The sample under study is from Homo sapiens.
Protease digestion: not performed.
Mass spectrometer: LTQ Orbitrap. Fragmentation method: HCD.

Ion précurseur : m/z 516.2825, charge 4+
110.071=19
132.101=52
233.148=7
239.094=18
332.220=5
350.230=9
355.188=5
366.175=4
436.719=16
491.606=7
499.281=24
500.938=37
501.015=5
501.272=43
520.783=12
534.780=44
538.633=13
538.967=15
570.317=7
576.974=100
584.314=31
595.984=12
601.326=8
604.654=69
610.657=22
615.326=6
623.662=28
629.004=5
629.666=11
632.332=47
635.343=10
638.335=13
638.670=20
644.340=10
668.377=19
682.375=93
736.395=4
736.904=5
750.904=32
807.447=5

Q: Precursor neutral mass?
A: 2061.101 Da, which is the difference m/z − 1.00728 multiplied by 4.

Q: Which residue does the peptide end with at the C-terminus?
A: L/I, that is, leucine or isoleucine.

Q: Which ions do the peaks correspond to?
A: 132.101 [y1]; 233.148 [y2]; 355.188 [b6^2]; 436.719 [b7^2]; 534.780 [b9^2]; 584.314 [b10^2]; 682.375 [b12^2]; 750.904 [b13^2]; 500.938 [b13^3]; 807.447 [b14^2]; 538.633 [b14^3]; 576.974 [b15^3]; 610.657 [b16^3]; 644.340 [b17^3]; 366.175 [int. HLD]; 110.071 [immonium H]; 501.272 [b13^3 isotope]; 538.967 [b14^3 isotope]

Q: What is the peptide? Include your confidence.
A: PRDSPRYPVVPVHLDTTI - confident

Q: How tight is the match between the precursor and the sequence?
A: The m/z calculates to 516.2825, so the error is +0.1 ppm.

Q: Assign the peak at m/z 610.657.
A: m/z 610.657 = b16^3; the first 16 residues (PRDSPRYPVVPVHLDT), charge 3+.